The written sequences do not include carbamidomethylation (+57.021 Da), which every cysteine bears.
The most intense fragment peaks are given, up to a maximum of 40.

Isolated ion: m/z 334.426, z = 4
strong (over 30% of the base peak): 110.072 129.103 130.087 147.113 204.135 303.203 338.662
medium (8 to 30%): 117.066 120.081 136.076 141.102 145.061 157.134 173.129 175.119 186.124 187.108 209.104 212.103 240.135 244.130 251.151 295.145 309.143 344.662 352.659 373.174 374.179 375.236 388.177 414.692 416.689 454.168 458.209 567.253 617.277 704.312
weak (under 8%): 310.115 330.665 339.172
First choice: SGGDHIHAGTVVGK
Certainty: firm
PTMs: none
Molecular formula: C56H91N19O19
Monoisotopic mass: 1333.6739 Da
Bond coverage: 9 of 13
Protein's organism: Arabidopsis thaliana
Cleavage: one end was not made by the enzyme
Order taken from the database: S1-G2, G3-H5, T10-V11
Annotated peaks:
147.113 → y1
204.135 → y2
303.203 → y3
145.061 → b2
454.168 → b5
567.253 → b6
704.312 → b7
352.659 → b7++
388.177 → b8++
416.689 → b9++
129.103 → y1-H2O
130.087 → y1-NH3
186.124 → y2-H2O
187.108 → y2-NH3
458.209 → b10-H2O++
117.066 → a2
209.104 → internal HA
251.151 → internal HI
310.115 → internal GDH
110.072 → H immonium

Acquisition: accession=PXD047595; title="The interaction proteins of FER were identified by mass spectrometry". Biological source: Arabidopsis thaliana. Experimental condition: genotype: FER-GFP transgenic; treatment: FER-GFP pull-down. Proteins were digested with trypsin. MS instrument: Q Exactive Plus | fragmentation: HCD.